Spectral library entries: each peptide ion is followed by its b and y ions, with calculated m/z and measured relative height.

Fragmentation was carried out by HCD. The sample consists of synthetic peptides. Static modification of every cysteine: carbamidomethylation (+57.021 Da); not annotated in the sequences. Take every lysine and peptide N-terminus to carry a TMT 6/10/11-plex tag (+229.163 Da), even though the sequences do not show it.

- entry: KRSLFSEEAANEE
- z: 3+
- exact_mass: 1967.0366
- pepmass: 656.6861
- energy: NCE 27
148.060 [190] = y1
277.103 [130] = y2
372.268 [20] = b2^2+
391.146 [110] = y3
462.183 [30] = y4
472.326 [10] = b4^2+
545.860 [30] = b5^2+
589.377 [30] = b6^2+
653.898 [140] = b7^2+
718.419 [440] = b8^2+
753.938 [730] = b9^2+
789.456 [1000] = b10^2+
846.478 [870] = b11^2+
910.999 [280] = b12^2+
END

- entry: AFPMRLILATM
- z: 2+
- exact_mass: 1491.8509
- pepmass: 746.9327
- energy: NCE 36
150.058 [286] = y1
251.106 [571] = y2
301.207 [1000] = b1
416.739 [428] = b5^2+
448.276 [929] = b2
473.281 [214] = b6^2+
529.823 [428] = b7^2+
586.365 [714] = b8^2+
621.883 [929] = b9^2+
672.407 [571] = b10^2+
676.369 [143] = b4
1045.590 [643] = y9
1058.638 [143] = b7
1171.722 [143] = b8
1192.658 [428] = y10
1242.759 [71] = b9
END

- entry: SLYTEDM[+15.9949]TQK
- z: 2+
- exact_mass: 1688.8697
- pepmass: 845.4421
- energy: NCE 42
317.202 [1000] = b1
376.276 [520] = y1
430.286 [760] = b2
504.334 [580] = y2
593.350 [440] = b3
605.382 [230] = y3
694.397 [180] = b4
752.417 [20] = y4
823.440 [140] = b5
938.467 [350] = b6
END

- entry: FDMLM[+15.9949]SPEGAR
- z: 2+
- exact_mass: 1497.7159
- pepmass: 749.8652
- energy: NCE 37
175.119 [590] = y1
246.156 [50] = y2
303.178 [660] = y3
377.239 [260] = b1
492.266 [1000] = b2
529.273 [400] = y5
616.305 [250] = y6
623.306 [490] = b3
736.390 [500] = b4
876.424 [60] = y8
883.426 [70] = b5
970.458 [100] = b6
1007.465 [70] = y9
END